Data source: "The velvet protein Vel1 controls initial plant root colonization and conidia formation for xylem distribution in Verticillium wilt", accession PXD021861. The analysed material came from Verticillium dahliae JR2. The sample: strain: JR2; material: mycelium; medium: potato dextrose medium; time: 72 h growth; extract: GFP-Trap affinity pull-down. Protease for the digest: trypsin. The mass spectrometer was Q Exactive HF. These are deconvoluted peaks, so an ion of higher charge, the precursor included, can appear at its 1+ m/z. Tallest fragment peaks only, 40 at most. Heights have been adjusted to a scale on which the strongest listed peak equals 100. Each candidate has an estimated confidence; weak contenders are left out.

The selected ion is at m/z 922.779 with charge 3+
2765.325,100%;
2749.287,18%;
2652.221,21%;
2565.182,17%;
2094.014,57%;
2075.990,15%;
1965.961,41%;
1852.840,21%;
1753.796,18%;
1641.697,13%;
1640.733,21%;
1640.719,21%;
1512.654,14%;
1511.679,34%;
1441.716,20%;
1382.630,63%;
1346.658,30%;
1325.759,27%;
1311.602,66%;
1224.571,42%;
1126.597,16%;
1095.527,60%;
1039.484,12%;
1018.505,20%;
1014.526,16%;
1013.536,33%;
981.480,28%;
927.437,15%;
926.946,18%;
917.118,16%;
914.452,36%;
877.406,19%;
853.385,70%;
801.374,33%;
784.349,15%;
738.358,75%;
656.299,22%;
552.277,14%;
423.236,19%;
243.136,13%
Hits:
* LSDDNKQIVIEEASENKDWETFR | near certain, 99%
Modifications: none | Chemical formula: C119H184N32O44 | Calculated monoisotopic mass: 2765.3144 Da | Cleavages seen: 15 of 22 | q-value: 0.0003 | Precursor neutral mass: 2765.315 Da
Annotation:
738.358  y5
853.385  y6
1311.602  y10
1382.630  y11
1095.527  y8
2094.014  y17
1224.571  y9
1965.961  y16
914.452  b8
1511.679  y12
1013.536  b9
801.374  b7
981.480  y7
656.299  y10++
1640.719  y13
423.236  y3
877.406  y14++
1753.796  y14
926.946  y15++
1126.597  b10
917.118  precursor-NH3+++
2075.990  y17-H2O
784.349  b7-NH3
552.277  y4
243.136  IE internal